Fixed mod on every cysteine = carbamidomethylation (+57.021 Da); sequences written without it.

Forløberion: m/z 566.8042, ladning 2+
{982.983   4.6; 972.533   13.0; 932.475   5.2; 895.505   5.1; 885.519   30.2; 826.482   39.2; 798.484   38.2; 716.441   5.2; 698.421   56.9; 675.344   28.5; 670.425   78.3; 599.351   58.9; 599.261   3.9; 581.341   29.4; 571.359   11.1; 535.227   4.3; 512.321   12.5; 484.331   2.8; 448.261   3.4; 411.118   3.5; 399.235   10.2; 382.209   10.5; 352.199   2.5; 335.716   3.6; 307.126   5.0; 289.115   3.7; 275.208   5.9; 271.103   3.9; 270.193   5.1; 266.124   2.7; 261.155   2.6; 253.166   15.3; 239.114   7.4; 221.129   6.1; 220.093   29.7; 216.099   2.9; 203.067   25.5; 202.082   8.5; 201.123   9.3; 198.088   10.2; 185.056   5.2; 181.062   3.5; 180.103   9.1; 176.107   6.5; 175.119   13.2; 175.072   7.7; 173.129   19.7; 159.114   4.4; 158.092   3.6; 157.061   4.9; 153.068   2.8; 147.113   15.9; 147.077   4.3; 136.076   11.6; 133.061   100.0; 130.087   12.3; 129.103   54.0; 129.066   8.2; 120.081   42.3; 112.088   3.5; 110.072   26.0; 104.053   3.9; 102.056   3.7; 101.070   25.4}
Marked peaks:
133.061,y1
220.093,y2
307.126,y3
270.193,b2
399.235,b3
512.321,b4
599.351,b5
698.421,b6
826.482,b7
202.082,y2-H2O
203.067,y2-NH3
289.115,y3-H2O
253.166,b2-NH3
382.209,b3-NH3
581.341,b5-H2O
895.505,b8-H2O
571.359,a5
670.425,a6
798.484,a7
147.077,internal-SS-CO
157.061,internal-SS-H2O
173.129,internal-LS-CO
175.072,internal-SS
198.088,internal-QS-H2O
201.123,internal-LS
216.099,internal-QS
101.070,Q immonium
102.056,E immonium
112.088,R-NH3 immonium
Best candidate: IRELSVQSSN, probability 0.99
Modifications: none
Molecular formula: C46H81N15O18
Precursor mass error: +4.8 ppm
Explained intensity: 64%
Backbone bonds with an ion: 8 of 9
Order taken from the database: I1-R2

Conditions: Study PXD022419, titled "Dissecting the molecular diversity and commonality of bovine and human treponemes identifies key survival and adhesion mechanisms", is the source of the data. Sample conditions: material: cell pellet. Protein cleavage by trypsin. Recorded on Q Exactive.